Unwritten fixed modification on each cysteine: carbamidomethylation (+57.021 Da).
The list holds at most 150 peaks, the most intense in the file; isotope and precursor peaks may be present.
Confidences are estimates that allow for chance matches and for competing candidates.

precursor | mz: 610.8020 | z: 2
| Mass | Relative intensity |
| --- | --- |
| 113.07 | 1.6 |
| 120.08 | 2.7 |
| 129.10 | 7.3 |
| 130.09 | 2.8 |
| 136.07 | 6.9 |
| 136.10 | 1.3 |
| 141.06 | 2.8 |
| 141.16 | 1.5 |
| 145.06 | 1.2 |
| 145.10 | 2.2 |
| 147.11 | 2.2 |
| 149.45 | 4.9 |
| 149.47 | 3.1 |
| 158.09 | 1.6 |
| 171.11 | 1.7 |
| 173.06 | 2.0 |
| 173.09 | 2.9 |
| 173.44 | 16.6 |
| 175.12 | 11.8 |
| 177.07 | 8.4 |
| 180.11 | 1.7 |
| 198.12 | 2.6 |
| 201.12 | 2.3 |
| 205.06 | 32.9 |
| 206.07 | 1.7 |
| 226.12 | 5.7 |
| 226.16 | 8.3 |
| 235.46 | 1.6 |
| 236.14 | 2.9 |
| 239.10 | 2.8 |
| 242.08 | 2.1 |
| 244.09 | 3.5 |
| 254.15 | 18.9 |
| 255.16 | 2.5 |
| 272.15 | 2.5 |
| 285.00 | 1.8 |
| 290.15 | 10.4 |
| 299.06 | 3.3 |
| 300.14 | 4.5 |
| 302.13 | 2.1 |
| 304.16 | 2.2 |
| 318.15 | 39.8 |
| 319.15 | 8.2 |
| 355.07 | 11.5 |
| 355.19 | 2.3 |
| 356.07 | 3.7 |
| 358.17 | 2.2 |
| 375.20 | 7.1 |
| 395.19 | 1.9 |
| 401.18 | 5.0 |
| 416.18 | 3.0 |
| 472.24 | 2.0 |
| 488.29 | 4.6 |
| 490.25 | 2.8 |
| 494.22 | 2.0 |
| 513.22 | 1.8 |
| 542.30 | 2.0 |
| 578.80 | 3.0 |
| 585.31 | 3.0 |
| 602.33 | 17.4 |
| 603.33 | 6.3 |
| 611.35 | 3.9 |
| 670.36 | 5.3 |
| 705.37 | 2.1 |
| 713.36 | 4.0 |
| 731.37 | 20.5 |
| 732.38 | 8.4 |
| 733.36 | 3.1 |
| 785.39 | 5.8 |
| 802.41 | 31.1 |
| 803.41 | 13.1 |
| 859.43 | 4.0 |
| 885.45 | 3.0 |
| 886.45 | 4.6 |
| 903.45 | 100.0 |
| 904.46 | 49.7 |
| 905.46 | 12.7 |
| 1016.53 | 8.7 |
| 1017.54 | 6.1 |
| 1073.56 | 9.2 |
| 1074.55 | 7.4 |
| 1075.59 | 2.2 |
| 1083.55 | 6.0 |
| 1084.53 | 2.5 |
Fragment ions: 175.12 [y1+ +R]; 304.16 [y2+ +E]; 375.20 [y3+ +A]; 488.29 [y4+ +I]; 602.33 [y5+ +N]; 731.37 [y6+ +E]; 802.41 [y7+ +A]; 903.45 [y8+ +T]; 1016.53 [y9+ +I]; 1073.56 [y10+ +G]; 205.06 [b2+ +M(ox)G]; 318.15 [b3+ +I]; 158.09 [y1-NH3+]; 358.17 [y3-NH3+]; 585.31 [y5-NH3+]; 713.36 [y6-H2O+]; 785.39 [y7-NH3+]; 885.45 [y8-H2O+]; 141.06 [b2-CH4SO+]; 254.15 [b3-CH4SO+]; 300.14 [b3-H2O+]; 401.18 [b4-H2O+]; 177.07 [a2+]; 290.15 [a3+]; 578.80 [prec-CH4SO++]; 145.10 [int TA-CO]; 171.11 [int GI]; 173.09 [int TA]; 244.09 [int EN]; 416.18 [int TAEN]; 206.07 [b2+ iso1]; 255.16 [b3-CH4SO+ iso1]; 319.15 [b3+ iso1]; 603.33 [y5+ iso1]; 803.41 [y7+ iso1]; 904.46 [y8+ iso1]; 905.46 [y8+ iso2]; 1017.54 [y9+ iso1]
Plausible peptides:
- M(ox)GITAENIAER, probability 0.99
Molecular formula: C49H85N15O19S
Precursor mass error: +2.3 ppm
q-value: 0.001
Organism: Fusobacterium nucleatum
Termini: one end was not made by the enzyme

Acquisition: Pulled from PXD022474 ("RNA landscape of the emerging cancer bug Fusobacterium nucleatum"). Sample origin: Fusobacterium nucleatum subsp. nucleatum ATCC 23726. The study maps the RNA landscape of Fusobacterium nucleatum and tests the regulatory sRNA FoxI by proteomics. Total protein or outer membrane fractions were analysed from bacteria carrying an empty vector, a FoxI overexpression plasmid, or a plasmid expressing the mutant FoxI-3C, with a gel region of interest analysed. Conditions of this sample: strain: ATCC 23726. Protein digestion was performed with trypsin. The instrument in this experiment was Orbitrap Fusion; ions were fragmented by HCD.